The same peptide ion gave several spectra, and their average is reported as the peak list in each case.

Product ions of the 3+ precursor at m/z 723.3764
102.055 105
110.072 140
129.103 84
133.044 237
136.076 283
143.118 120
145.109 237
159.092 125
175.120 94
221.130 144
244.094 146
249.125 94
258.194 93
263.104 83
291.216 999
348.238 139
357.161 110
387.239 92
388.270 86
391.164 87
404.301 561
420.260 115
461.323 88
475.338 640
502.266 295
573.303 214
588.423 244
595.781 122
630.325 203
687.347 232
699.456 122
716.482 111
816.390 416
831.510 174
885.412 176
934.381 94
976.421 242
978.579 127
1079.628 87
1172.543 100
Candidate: [+144.1021]-IEDAGGEC[+57.0215]LTFDQLALK[+144.1021]
Confidence: almost certain, 99%
Close rivals: n/a
Modifications: an iTRAQ 4-plex tag on the N-terminus, carbamidomethylation on C8 and an iTRAQ 4-plex tag on K17
Monoisotopic mass: 2167.1075 Da
Stretches of unproven order: none
What each peak is: 291.22 (y1); 475.34 (y3); 404.30 (y2); 816.39 (b7); 502.27 (b3); 588.42 (y4); 976.42 (b8); 145.11 (whole tag); 133.04 (immonium C(cam)); 687.35 (b6); 573.30 (b4); 630.33 (b5); 831.51 (y6); 244.09 (int DQ); 221.13 (int TF-28); 978.58 (y7); 699.46 (y5-17); 716.48 (y5); 102.06 (immonium E); 1172.54 (b10-18); 249.13 (int TF); 258.19 (b1); 387.24 (b2); 391.16 (int FDQ); 1079.63 (y8); 263.10 (int FD)

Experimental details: Species of origin: Plasmodium falciparum. Fragmentation technique: HCD.